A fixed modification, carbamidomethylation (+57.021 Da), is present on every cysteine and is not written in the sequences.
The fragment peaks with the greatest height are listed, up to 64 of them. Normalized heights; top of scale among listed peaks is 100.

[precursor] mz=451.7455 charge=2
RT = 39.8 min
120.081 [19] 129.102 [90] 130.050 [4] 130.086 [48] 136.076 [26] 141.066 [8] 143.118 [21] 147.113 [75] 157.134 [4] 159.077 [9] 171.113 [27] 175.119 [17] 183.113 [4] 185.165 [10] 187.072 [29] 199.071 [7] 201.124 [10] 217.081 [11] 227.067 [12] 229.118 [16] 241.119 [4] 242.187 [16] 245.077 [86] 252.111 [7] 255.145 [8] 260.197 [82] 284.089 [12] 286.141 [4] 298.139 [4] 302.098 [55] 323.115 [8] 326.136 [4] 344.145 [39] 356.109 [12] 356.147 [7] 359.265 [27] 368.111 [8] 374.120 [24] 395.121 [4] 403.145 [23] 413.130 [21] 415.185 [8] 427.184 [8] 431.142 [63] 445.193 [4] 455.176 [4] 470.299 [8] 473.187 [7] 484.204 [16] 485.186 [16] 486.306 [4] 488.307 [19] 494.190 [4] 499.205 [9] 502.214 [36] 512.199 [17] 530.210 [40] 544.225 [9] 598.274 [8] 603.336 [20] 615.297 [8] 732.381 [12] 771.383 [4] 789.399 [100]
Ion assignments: 147.113 y1 | 260.197 y2 | 359.265 y3 | 488.307 y4 | 603.336 y5 | 732.381 y6 | 789.399 y7 | 171.113 b2 | 415.185 b4 | 544.225 b5 | 129.102 y1-H2O | 130.086 y1-NH3 | 242.187 y2-H2O | 470.299 y4-H2O | 771.383 y7-H2O | 143.118 a2 | 284.089 internal-GED-H2O | 302.098 internal-GED | 326.136 internal-DEV-H2O | 344.145 internal-DEV | 356.109 internal-EDE-H2O | 374.120 internal-EDE | 431.142 internal-GEDE | 473.187 internal-EDEV
Putative IDs:
  IGEDEVLK, 99%
Mods: none
Formula: C39H67N9O15
Monoisotopic mass: 901.4757 Da
Bond coverage: 7 of 7
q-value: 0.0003
Protein's organism: Treponema denticola
Measured neutral mass: 901.476 Da
Order taken from the database: none

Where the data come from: The origin of the sample is Treponema denticola ATCC 35405. The sample: strain: ATCC 35405. The proteins were cleaved with trypsin. Instrument: Q Exactive, HCD.